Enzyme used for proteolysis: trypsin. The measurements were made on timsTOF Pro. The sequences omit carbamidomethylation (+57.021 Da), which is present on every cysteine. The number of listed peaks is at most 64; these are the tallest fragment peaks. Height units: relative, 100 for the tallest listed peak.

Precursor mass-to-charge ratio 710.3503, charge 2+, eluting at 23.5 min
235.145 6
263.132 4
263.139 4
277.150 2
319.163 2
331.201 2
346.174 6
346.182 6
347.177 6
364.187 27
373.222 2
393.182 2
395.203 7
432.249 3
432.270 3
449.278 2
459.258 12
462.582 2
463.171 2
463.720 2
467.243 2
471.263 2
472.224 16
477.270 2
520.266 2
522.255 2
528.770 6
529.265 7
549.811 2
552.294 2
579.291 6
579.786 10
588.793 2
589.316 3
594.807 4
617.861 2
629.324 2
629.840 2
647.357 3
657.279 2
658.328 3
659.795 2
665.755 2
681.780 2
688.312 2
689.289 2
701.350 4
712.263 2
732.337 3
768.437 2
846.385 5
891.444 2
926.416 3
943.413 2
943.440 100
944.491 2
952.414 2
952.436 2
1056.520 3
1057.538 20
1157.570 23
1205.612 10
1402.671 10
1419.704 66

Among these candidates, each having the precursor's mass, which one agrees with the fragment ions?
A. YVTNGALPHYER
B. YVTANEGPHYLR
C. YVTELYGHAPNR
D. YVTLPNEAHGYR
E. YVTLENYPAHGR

Which one? D, YVTLPNEAHGYR.

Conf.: 99%
Fragment annotation: a2 at 235.145; b2 at 263.139; b3-H2O at 346.174; b3 at 364.187; y3 at 395.203; a4 at 449.278; b4-H2O at 459.258; y8 2+ at 472.224; b4 at 477.270; y9 2+ at 528.770; y10 2+ at 579.291; prec-H2O 2+ at 701.350; y6 at 732.337; y7 at 846.385; y8-NH3 at 926.416; y8 at 943.440; y9 at 1056.520; y10 at 1157.570; prec at 1419.704